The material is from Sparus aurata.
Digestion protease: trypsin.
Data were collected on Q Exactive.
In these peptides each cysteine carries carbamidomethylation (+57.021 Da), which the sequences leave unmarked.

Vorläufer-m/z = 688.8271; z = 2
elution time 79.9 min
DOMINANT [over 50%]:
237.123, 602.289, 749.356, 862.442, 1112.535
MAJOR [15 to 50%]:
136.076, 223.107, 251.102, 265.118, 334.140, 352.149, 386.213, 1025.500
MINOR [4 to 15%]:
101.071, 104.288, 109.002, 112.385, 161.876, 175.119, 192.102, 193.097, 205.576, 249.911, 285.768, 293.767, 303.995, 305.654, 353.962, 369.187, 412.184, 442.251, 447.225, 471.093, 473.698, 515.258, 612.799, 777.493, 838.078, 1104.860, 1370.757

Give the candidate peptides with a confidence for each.
TYSYLFSEPNR
Reliability: secure, 99%

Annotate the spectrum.
- y1 +R, 175.119
- y3 +PN, 386.213
- y4 +E, 515.258
- y5 +S, 602.289
- y6 +F, 749.356
- y7 +L, 862.442
- y8 +Y, 1025.500
- y9 +S, 1112.535
- b2 +TY, 265.118
- b3 +S, 352.149
- y3-NH3, 369.187
- b3-H2O, 334.140
- a2, 237.123
- internal YS-CO, 223.107
- internal YS, 251.102
- imm. Y, 136.076

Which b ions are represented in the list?
b2 and b3.

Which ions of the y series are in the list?
y1, y3, y4, y5, y6, y7, y8 and y9.